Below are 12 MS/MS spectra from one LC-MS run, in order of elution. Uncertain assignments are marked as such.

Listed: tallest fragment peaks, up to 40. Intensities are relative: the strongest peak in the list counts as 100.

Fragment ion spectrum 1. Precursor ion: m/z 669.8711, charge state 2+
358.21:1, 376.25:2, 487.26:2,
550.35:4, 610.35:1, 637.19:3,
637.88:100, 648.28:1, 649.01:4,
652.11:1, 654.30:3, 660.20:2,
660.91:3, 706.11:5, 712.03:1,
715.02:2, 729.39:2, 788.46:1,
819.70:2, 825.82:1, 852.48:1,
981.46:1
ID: [+229.1629]-QELESM[+15.9949]K[+229.1629]
Est. probability: 90%
Assignments: 376.25 -> y1, 487.26 -> b2, 610.35 -> y3, 660.91 -> p-H2O++, 729.39 -> b4

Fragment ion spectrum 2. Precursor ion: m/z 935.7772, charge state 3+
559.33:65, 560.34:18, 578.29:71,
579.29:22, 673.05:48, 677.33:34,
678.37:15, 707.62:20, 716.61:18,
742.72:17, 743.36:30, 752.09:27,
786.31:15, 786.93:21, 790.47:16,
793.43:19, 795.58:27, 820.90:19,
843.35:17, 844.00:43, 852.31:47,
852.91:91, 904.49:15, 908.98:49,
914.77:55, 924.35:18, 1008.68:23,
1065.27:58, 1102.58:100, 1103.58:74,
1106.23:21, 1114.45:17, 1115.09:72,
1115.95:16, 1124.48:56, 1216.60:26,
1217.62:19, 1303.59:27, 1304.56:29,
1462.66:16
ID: [+229.1629]-SLEPHSDSM[+15.9949]DSASNPTNLVSTSQR
Est. probability: 90%
Assignments: 559.33 -> b3, 560.34 -> b3 iso1, 578.29 -> y5, 579.29 -> y5 iso1, 673.05 -> b10++, 677.33 -> y6, 678.37 -> y6 iso1, 742.72 -> b12-H2O++, 752.09 -> b12++, 786.31 -> b13-H2O++, 790.47 -> y7, 793.43 -> b5, 795.58 -> b13++, 843.35 -> b14-H2O++, 852.31 -> b14++, 904.49 -> y8, 1008.68 -> b17++, 1065.27 -> b18++, 1102.58 -> y10, 1103.58 -> y10 iso1, 1114.45 -> b19++, 1124.48 -> y21++, 1216.60 -> y11, 1217.62 -> y11 iso1, 1303.59 -> y12

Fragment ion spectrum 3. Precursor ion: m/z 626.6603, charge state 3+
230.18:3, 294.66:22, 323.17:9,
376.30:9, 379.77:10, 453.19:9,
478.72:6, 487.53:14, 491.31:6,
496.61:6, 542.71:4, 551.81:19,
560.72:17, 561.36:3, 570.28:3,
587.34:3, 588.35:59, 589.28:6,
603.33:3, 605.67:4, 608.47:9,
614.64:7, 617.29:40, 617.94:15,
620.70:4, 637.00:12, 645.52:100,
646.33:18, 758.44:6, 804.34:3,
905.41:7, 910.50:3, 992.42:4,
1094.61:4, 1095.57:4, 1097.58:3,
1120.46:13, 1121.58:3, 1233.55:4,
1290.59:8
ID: [+229.1629]-AWSDDTSQLGPDK[+229.1629]
Est. probability: 99%
Assignments: 294.66 -> y3++, 323.17 -> y4++, 376.30 -> y1, 379.77 -> y5++, 453.19 -> b6++, 487.53 -> y7++, 491.31 -> y2, 551.81 -> b8-H2O++, 560.72 -> b8++, 570.28 -> y3-H2O, 588.35 -> y3, 589.28 -> y3 iso1, 608.47 -> b9-H2O++, 617.29 -> b9++, 620.70 -> p-H2O+++, 637.00 -> b10-H2O++, 645.52 -> y4 or b10++, 758.44 -> y5, 804.34 -> b5, 905.41 -> b6, 992.42 -> b7, 1120.46 -> b8, 1121.58 -> b8 iso1, 1233.55 -> b9, 1290.59 -> b10

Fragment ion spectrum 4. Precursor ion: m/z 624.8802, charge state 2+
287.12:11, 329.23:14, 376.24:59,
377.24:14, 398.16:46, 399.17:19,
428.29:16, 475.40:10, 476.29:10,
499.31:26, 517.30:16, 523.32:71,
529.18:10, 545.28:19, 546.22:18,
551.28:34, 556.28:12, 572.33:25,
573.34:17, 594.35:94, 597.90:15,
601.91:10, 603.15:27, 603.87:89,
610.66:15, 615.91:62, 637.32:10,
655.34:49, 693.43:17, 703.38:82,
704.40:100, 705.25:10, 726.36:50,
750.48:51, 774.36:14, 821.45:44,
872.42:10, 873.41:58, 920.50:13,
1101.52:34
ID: [+229.1629]-VFLSPTSLR
Est. probability: 60%
Assignments: 287.12 -> y5++, 329.23 -> b1, 476.29 -> y4 or b2, 556.28 -> y5-NH3, 615.91 -> p-H2O++, 920.50 -> y8

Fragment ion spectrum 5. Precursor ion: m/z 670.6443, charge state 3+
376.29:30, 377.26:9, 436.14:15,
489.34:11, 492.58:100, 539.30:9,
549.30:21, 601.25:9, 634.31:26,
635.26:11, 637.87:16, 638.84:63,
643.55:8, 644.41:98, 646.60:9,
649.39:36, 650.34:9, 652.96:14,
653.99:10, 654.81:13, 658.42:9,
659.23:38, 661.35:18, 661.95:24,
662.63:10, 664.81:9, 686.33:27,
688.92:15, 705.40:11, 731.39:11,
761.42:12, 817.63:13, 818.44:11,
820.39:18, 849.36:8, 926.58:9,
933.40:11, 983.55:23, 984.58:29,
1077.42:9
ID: [+229.1629]-EC[+57.0215]DWLNNYHLTC[+57.0215]R
Est. probability: 99%
Assignments: 436.14 -> y3, 539.30 -> y8++, 549.30 -> y4, 634.31 -> b3, 635.26 -> b3 iso1, 664.81 -> p-H2O+++, 686.33 -> y5, 688.92 -> y10++, 731.39 -> b9++, 820.39 -> b4, 849.36 -> y6, 933.40 -> b5, 1077.42 -> y8

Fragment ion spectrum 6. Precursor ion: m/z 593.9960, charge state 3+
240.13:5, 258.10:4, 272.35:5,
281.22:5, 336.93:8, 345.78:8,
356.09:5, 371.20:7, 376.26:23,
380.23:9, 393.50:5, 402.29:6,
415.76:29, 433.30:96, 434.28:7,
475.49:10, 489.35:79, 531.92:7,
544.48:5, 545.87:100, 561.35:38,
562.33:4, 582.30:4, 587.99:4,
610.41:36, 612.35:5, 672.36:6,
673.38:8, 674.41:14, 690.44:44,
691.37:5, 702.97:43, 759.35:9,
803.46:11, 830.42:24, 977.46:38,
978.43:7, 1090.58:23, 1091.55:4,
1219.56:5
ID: [+229.1629]-GPEVM[+15.9949]AFIEQGK[+229.1629]
Est. probability: 99%
Assignments: 281.22 -> y3++, 345.78 -> y4++, 376.26 -> y1, 380.23 -> b5++, 402.29 -> y5++, 415.76 -> b6++, 433.30 -> y2, 434.28 -> y2 iso1, 475.49 -> y6++, 489.35 -> b7++, 545.87 -> b8++, 561.35 -> y3, 562.33 -> y3 iso1, 587.99 -> p-H2O+++, 610.41 -> b9++, 612.35 -> b4, 672.36 -> y4-H2O, 673.38 -> y4-NH3, 674.41 -> b10++, 690.44 -> y4, 691.37 -> y4 iso1, 702.97 -> b11++, 759.35 -> b5, 803.46 -> y5, 830.42 -> b6, 977.46 -> b7, 978.43 -> b7 iso1, 1090.58 -> b8, 1091.55 -> b8 iso1, 1219.56 -> b9

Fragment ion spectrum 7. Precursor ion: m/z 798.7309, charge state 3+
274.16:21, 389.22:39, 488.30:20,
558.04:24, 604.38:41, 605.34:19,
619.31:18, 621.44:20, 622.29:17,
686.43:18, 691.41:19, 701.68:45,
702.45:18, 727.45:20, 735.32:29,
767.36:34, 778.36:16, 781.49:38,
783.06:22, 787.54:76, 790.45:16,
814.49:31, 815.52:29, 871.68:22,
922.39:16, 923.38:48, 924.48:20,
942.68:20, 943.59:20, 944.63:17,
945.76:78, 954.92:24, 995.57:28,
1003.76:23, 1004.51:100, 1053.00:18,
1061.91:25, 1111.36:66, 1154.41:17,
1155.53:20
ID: [+229.1629]-FINPIQNGQC[+57.0215]ADSTMVDVR
Est. probability: 99%
Assignments: 274.16 -> y2, 389.22 -> y3, 488.30 -> y4, 604.38 -> b3, 605.34 -> b3 iso1, 619.31 -> y5, 621.44 -> b9++, 701.68 -> b10++, 814.49 -> b5, 922.39 -> y8, 942.68 -> b6, 1003.76 -> b16++

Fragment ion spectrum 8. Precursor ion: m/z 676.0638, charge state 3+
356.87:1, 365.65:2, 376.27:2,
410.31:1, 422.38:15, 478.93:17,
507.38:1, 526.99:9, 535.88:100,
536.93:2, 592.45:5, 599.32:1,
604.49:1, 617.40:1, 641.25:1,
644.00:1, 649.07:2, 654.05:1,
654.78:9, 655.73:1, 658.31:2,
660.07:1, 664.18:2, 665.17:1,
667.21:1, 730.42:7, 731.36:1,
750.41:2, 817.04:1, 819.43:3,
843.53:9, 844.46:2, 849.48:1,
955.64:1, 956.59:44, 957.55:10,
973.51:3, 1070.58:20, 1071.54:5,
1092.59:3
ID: [+229.1629]-ATAGSLILPPGPGGTMK[+229.1629]
Est. probability: 99%
Assignments: 376.27 -> y1, 422.38 -> b7++, 478.93 -> b8++, 535.88 -> y9++, 592.45 -> y10++, 730.42 -> b6, 731.36 -> b6 iso1, 819.43 -> y6, 843.53 -> b7, 844.46 -> b7 iso1, 956.59 -> b8, 957.55 -> b8 iso1, 973.51 -> y8, 1070.58 -> y9, 1071.54 -> y9 iso1

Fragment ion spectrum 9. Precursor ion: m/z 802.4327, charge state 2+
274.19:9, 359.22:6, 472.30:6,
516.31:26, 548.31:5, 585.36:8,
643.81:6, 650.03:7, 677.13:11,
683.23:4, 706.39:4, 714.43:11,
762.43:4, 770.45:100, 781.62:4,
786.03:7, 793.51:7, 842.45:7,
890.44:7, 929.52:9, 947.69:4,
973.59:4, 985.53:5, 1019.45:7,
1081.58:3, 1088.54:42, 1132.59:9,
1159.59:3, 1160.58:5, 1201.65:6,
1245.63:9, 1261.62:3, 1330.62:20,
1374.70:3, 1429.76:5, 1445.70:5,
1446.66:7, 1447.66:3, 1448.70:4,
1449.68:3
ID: [+229.1629]-ELLEQMDLEVR
Est. probability: 99%
Assignments: 274.19 -> y2, 359.22 -> b1, 472.30 -> b2, 516.31 -> y4, 585.36 -> b3, 714.43 -> b4, 762.43 -> y6, 793.51 -> p-H2O++, 842.45 -> b5, 890.44 -> y7, 973.59 -> b6, 1019.45 -> y8, 1088.54 -> b7, 1132.59 -> y9, 1201.65 -> b8, 1245.63 -> y10, 1330.62 -> b9, 1429.76 -> b10

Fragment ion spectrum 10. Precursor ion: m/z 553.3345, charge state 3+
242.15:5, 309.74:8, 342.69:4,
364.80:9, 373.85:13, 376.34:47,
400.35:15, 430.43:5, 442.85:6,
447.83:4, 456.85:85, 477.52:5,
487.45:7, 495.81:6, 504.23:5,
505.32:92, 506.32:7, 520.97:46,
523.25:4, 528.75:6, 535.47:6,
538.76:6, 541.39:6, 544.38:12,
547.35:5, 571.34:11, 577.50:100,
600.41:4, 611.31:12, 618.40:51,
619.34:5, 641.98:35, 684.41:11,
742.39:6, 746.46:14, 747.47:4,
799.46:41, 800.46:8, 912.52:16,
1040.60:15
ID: [+229.1629]-NNILDIQLEK[+229.1629]
Est. probability: 99%
Assignments: 309.74 -> y3++, 373.85 -> y4++, 376.34 -> y1, 400.35 -> b5++, 430.43 -> y5++, 447.83 -> b6-H2O++, 456.85 -> b6++, 505.32 -> y2, 506.32 -> y2 iso1, 520.97 -> b7++, 535.47 -> y7-H2O++, 544.38 -> y7++, 547.35 -> p-H2O+++, 571.34 -> b3, 577.50 -> b8++, 600.41 -> y3-H2O, 618.40 -> y3, 619.34 -> y3 iso1, 641.98 -> b9++, 684.41 -> b4, 746.46 -> y4, 747.47 -> y4 iso1, 799.46 -> b5, 800.46 -> b5 iso1, 912.52 -> b6, 1040.60 -> b7

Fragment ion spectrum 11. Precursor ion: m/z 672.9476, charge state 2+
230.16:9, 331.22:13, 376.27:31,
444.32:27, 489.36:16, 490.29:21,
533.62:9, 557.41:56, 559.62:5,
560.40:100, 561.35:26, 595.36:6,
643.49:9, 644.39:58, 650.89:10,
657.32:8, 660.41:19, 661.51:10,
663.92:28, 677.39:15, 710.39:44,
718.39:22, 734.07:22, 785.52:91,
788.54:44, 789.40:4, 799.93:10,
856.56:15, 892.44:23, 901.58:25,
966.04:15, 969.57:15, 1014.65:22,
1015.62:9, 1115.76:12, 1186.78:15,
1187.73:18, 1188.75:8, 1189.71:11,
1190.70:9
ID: [+229.1629]-TLILDALK[+229.1629]
Est. probability: 99%
Assignments: 331.22 -> b1, 376.27 -> y1, 444.32 -> b2, 489.36 -> y2, 557.41 -> b3, 560.40 -> y3, 561.35 -> y3 iso1, 657.32 -> y4-H2O, 663.92 -> p-H2O++, 785.52 -> b5, 788.54 -> y5, 789.40 -> y5 iso1, 856.56 -> b6, 901.58 -> y6, 969.57 -> b7, 1014.65 -> y7, 1015.62 -> y7 iso1

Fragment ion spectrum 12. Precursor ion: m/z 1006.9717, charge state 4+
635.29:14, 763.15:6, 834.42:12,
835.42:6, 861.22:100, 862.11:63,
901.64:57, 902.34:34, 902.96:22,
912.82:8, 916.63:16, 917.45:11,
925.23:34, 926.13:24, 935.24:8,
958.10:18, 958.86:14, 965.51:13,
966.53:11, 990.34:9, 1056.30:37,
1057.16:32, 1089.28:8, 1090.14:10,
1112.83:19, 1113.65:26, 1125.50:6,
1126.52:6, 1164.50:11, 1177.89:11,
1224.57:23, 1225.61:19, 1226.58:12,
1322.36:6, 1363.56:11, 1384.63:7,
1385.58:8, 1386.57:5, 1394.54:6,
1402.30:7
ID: [+229.1629]-LEQSFMC[+57.0215]VC[+57.0215]C[+57.0215]QELVYQPVTTEC[+57.0215]FHNVC[+57.0215]K[+229.1629]
Est. probability: 90%
Assignments: 635.29 -> y3, 763.15 -> y10++, 834.42 -> b5, 835.42 -> b5 iso1, 861.22 -> y12++, 901.64 -> b12++, 925.23 -> y13++, 958.10 -> b13++, 965.51 -> b6, 1056.30 -> y15++, 1089.28 -> b15++, 1112.83 -> y16++, 1113.65 -> y24+++, 1125.50 -> b7, 1126.52 -> b7 iso1, 1224.57 -> b8, 1225.61 -> b8 iso1, 1322.36 -> y8, 1384.63 -> b9

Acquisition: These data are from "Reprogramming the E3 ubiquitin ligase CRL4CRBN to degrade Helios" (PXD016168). The sample comes from Homo sapiens. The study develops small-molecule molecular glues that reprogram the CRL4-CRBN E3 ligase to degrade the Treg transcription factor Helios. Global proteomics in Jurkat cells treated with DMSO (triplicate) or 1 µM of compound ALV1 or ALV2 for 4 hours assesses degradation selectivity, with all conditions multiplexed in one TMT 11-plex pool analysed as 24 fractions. The sample: run type: fraction series; strain: Jurkat; material: cells; health: T-cell acute lymphoblastic leukemia cell line; time: 4 hours; tmt channels: vehicle (DMSO) x3, ALV1 1 µM, ALV2 1 µM; fraction: 5. The digest was prepared with trypsin. Note that the data were acquired on Orbitrap Fusion Lumos with CID fragmentation. MS2 resolution: low (0.5 m/z tolerance).